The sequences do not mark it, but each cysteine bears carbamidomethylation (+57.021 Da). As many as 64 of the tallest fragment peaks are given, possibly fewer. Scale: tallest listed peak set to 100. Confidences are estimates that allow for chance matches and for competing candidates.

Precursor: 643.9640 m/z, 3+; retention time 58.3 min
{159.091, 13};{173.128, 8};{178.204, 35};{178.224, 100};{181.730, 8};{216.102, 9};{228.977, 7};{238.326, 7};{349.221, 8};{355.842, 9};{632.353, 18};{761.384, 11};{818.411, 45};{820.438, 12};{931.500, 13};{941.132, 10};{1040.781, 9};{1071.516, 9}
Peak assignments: 632.353 y4 | 761.384 y5 +E | 818.411 y6 +G | 931.500 y7 +L | 159.091 imm. W
Assignment: WETFCTSSLGETNK(gg)R - 90%
Mods: a diglycine remnant of ubiquitin on K14 | Elemental formula: C81H124N24O29S | Calculated monoisotopic mass: 1928.8687 Da | Precursor mass error: +0.8 ppm | Explained intensity: 30% | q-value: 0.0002 | Neutral mass: 1928.870 Da

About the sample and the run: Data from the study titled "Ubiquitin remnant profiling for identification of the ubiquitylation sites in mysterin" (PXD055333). Source species: Homo sapiens. Sample details: strain: HEK293T; material: cells; genotype: mysterin RING finger and RZ finger mutant (H4014N/H4509A) overexpression; extract: K-ε-GG ubiquitin remnant peptide enrichment. Digestion enzyme: trypsin. The spectra come from Orbitrap Fusion Lumos, and fragmentation was by HCD.